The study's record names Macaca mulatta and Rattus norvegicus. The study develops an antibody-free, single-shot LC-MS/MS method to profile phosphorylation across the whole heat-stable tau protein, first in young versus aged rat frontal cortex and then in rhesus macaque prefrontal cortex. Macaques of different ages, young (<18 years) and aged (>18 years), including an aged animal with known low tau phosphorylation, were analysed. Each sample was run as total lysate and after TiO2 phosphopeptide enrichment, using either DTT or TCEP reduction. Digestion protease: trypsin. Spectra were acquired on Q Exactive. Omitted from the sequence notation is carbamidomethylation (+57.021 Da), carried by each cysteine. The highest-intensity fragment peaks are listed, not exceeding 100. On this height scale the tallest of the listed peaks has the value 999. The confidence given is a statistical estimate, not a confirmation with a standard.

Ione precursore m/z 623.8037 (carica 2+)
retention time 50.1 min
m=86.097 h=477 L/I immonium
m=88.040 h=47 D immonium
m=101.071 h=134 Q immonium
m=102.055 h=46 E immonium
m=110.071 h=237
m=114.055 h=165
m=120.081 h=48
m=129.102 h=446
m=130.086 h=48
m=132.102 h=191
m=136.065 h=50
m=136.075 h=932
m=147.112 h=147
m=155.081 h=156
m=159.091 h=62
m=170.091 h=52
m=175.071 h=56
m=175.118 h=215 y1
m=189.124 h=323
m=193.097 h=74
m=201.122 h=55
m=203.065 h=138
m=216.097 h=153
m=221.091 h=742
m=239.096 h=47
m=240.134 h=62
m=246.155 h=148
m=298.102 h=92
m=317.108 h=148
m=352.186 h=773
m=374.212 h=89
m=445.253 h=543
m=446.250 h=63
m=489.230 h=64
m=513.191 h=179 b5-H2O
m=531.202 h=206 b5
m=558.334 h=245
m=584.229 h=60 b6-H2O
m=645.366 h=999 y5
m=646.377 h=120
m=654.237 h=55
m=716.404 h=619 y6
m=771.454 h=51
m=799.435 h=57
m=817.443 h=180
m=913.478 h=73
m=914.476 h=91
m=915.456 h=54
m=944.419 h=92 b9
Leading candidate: TQGDEAQTLQR
Est. probability: 90%
PTMs: none | Elemental formula: C49H83N17O21 | Theoretical neutral mass: 1245.5949 Da | Explained intensity: 30% | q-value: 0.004 | Organism: Rattus norvegicus | Observed mass: 1245.593 Da | Residues the ladder does not order: T1-E5, Q7-L9